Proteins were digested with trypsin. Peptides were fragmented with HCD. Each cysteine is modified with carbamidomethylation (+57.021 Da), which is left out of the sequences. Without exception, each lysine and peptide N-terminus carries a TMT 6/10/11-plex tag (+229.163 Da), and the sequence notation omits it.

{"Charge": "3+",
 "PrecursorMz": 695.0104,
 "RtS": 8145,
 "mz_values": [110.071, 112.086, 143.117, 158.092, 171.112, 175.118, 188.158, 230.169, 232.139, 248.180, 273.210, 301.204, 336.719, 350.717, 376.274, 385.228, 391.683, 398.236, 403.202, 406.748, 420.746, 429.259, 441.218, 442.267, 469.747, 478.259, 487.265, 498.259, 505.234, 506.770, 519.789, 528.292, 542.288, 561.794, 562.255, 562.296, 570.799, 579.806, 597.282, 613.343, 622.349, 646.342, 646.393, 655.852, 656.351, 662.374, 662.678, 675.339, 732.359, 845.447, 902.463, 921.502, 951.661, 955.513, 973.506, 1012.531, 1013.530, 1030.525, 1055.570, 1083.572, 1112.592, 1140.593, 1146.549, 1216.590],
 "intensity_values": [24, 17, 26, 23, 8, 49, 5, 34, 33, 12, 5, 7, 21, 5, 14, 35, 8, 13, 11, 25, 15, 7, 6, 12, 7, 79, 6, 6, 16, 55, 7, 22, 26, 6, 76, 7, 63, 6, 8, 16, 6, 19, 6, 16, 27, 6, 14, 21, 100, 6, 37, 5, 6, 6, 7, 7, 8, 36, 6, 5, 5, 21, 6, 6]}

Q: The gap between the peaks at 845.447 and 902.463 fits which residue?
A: Difference 57.016, in line with glycine (G) (residue mass 57.021).

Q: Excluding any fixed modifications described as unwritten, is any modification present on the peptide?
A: Yes, the peptide bears phosphorylation on S6.

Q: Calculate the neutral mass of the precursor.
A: 2082.009 Da, calculated as (m/z − 1.00728) × 3.

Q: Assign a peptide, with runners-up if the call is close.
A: RVSGAS(+79.97)ADGAGLGLGGSEGR
ID confidence: firm

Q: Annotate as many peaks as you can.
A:
112.086	immonium R-NH3
143.117	int(GL-CO)
158.092	y1-NH3+
171.112	int(GL)
175.118	y1+
230.169	intact tag
232.139	y2+
350.717	b5++
385.228	b6-H3PO4++
420.746	b7-H3PO4++
478.259	b8-H3PO4++
505.234	y5+
506.770	b9-H3PO4++
542.288	b10-H3PO4++
562.255	y6+
570.799	b11-H3PO4++
655.852	b13-H3PO4++
675.339	y7+
732.359	y8+
845.447	y9+
902.463	y10+
955.513	b8-H3PO4+
973.506	y11+
1012.531	b9-H3PO4+
1013.530	b9-H3PO4+ M+1
1030.525	y12+
1083.572	b10-H3PO4+
1140.593	b11-H3PO4+
1216.590	y14+